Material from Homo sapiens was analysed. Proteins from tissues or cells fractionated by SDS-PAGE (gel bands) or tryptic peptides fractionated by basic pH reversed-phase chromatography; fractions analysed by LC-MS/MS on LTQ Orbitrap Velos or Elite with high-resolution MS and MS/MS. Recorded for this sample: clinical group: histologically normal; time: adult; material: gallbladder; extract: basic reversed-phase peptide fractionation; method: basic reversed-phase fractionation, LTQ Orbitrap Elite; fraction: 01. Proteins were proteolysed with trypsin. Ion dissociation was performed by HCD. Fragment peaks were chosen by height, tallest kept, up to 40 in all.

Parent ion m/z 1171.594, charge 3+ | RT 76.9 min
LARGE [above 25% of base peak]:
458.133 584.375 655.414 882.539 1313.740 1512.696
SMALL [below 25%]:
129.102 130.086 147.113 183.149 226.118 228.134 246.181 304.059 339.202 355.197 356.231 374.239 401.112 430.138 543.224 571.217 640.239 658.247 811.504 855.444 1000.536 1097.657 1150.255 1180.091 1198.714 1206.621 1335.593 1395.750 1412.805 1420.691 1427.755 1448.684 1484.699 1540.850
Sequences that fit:
- C[Carbamidomethyl]SGPGLSPGM[Oxidation]VRANLPQSFQVDTSKAGVAPLQVK, 90%
Modifications: carbamidomethylation on C1 and oxidation on M10
Calculated monoisotopic mass: 3511.7916 Da
Cleavages seen: 14 of 33
Organism: Homo sapiens
Observed mass: 3511.760 Da
Order not fixed by the main ion series: C1-S7, P8-L15, P16-F19, S24-K25, G27-V28, P30-L31
Peaks accounted for: 129.10 -> y1-H2O, 130.09 -> y1-NH3, 147.11 -> y1, 226.12 -> internal PQ, 228.13 -> internal NL, 246.18 -> y2, 339.20 -> internal LPQ, 355.20 -> internal PGLS, 356.23 -> y3-H2O, 374.24 -> y3, 584.38 -> y5, 655.41 -> y6, 811.50 -> y8, 882.54 -> y9, 1000.54 -> y19 2+, 1097.66 -> y11, 1198.71 -> y12, 1313.74 -> y13, 1412.81 -> y14, 1420.69 -> b28-H2O 2+, 1427.76 -> y27 2+, 1540.85 -> y15